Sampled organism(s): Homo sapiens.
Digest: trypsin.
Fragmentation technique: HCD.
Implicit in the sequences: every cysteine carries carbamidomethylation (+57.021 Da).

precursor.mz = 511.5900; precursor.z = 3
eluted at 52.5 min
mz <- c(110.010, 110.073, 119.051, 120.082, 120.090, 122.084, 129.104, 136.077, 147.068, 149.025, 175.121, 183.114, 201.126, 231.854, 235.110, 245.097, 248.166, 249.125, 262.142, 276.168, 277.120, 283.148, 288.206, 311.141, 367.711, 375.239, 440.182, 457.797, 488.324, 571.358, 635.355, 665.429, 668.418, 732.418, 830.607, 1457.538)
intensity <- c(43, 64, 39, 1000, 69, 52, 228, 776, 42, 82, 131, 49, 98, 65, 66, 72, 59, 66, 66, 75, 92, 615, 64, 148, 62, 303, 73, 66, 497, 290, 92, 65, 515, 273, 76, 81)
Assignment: YFEVDFPM(+15.99)IVTR (confidence 0.99)
Mods: oxidation on M8 | Theoretical neutral mass: 1531.7381 Da | Precursor mass error: +6.6 ppm | Matched intensity: 80% | Backbone bonds with an ion: 8 of 11 | Protein match: Leucine carboxyl methyltransferase 1 (LCMT1, Q9UIC8) | Organism: Homo sapiens
Fragment matches:
| m/z | ion |
|---|---|
| 120.082 | immonium F |
| 136.077 | immonium Y |
| 175.121 | y1 |
| 183.114 | internal VT-H2O |
| 201.126 | internal VT |
| 245.097 | internal PM(+15.99) |
| 249.125 | internal FE-CO |
| 276.168 | y2 |
| 277.120 | internal FE |
| 283.148 | a2 |
| 311.141 | b2 |
| 375.239 | y3 |
| 440.182 | b3 |
| 488.324 | y4 |
| 571.358 | y5-CH4SO |
| 635.355 | y5 |
| 668.418 | y6-CH4SO |
| 732.418 | y6 |